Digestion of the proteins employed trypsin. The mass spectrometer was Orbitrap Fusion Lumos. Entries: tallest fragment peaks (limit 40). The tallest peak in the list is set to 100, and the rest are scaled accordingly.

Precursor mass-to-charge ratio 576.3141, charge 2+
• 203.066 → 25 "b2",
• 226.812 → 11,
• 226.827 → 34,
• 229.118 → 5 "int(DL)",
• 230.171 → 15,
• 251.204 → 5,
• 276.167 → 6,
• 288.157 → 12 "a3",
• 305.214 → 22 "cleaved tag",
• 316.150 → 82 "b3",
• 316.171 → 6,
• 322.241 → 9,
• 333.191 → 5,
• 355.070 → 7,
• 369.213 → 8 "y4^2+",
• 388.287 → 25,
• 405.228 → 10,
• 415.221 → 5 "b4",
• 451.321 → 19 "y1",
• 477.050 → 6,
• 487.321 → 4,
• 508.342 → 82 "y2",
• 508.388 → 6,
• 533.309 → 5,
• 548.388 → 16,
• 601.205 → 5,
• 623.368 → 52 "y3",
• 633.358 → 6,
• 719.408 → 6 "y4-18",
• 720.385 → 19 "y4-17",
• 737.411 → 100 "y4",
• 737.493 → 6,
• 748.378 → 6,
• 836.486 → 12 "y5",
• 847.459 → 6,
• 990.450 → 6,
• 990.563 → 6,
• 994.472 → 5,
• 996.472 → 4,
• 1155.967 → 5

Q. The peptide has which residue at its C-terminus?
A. Lysine, i.e. K.

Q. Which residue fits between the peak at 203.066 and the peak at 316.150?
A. A gap of 113.084 fits leucine or isoleucine (L/I), residue mass 113.084.

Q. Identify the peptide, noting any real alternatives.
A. SDLVNDGK(tmtpro), confident, 99%

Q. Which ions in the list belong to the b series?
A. b2, b3 and b4.

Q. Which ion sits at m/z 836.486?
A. m/z 836.486 is identified as y5, representing the last 5 residues (VNDGK), charge 1+.